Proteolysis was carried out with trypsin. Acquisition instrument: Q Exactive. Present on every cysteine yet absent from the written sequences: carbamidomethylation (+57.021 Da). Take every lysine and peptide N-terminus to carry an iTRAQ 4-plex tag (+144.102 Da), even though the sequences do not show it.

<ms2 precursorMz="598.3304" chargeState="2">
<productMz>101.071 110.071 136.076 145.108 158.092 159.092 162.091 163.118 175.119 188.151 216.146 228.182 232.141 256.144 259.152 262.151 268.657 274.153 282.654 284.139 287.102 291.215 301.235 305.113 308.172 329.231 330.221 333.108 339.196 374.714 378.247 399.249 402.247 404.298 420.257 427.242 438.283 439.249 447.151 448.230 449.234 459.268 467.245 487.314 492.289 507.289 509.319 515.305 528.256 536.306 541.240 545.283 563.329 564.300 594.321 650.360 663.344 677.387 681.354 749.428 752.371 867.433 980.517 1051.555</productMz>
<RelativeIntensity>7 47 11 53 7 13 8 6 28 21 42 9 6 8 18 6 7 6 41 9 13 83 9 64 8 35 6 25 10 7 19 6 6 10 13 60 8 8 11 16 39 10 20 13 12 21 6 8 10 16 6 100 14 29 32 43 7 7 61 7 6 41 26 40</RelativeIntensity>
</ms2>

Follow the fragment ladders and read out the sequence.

The precursor, m/z 598.3304 with charge state 2+, has neutral mass 1194.646 Da.

We read the y series from the C-terminus, starting from water plus a proton (19.018):
y1 291.215: +272.197 = K(+144.10)
y2 420.257: +129.042 = E
y3 507.289: +87.032 = S
y4 594.321: +87.032 = S
y5 681.354: +87.033 = S
y6 867.433: +186.079 = W
y7 980.517: +113.084 = L/I
Step from the final y ion to the whole peptide (MH+): 215.14 = A with the terminal +144.10

b ladder, read from the N-terminal end, beginning with a proton (1.007):
b1 216.146: +215.139 = A with the terminal +144.10
b2 329.231: +113.085 = L/I
b3 515.305: +186.074 = W

matched_peptide = ALWSSSEK; calculated_mass = 1194.649 Da. The masses do not tell L from I, so that choice is not read from the ladders.

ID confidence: confident
Fragment annotation:
whole tag	145.11
imm. W	159.09
a1	188.15
b1	216.15
y1	291.22
a2	301.24
b2	329.23
y2-18	402.25
y2	420.26
a3	487.31
y3	507.29
b3	515.31
y4	594.32
y5-18	663.34
y5	681.35
y6	867.43
y7	980.52